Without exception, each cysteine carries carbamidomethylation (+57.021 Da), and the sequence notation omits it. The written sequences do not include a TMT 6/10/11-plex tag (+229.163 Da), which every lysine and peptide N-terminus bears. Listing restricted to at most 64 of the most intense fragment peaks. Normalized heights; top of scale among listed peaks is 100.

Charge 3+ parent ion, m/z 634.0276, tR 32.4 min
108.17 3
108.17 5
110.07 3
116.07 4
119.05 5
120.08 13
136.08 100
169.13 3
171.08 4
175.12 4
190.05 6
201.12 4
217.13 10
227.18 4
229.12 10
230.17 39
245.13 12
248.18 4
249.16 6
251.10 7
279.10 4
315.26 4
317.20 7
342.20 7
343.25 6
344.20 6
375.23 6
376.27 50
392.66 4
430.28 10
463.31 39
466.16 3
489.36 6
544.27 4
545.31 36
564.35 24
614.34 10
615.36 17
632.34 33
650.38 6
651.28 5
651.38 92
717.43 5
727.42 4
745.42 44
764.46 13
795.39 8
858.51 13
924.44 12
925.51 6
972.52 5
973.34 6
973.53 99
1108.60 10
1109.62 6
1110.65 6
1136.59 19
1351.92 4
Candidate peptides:
1. SIN[Deamidated]SILDYISTSK: 99%
Elemental formula: C79[13C]8H144N16[15N]2O28; Mass error: +0.2 ppm; Share of listed intensity explained: 77%; Bond coverage: 12 of 12; Residues whose order the peaks leave open: none
Matched peaks:
  136.08 immonium Y
  973.53 b7
  651.38 y4
  376.27 y1
  745.42 b5
  230.17 whole tag
  463.31 y2
  545.31 b3
  632.34 b4
  564.35 y3
  1136.59 b8
  858.51 b6
  764.46 y5
  430.28 b2
  614.34 b4-H2O
  1108.60 a8
  229.12 internal-IN[Deamidated]
  317.20 b1
  251.10 internal-DY-CO
  342.20 internal-ILD
  717.43 a5
  201.12 internal-SI
  279.10 internal-DY
  727.42 b5-H2O
  227.18 internal-IL

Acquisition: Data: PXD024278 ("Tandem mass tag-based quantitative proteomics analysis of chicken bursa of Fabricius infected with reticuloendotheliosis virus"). Organism of origin: Gallus gallus. Experimental condition: strain: specific-pathogen-free chicken; material: bursa of Fabricius; fraction: 8. The peptides come from proteins digested with trypsin. Instrument and fragmentation method: Q Exactive Plus, HCD.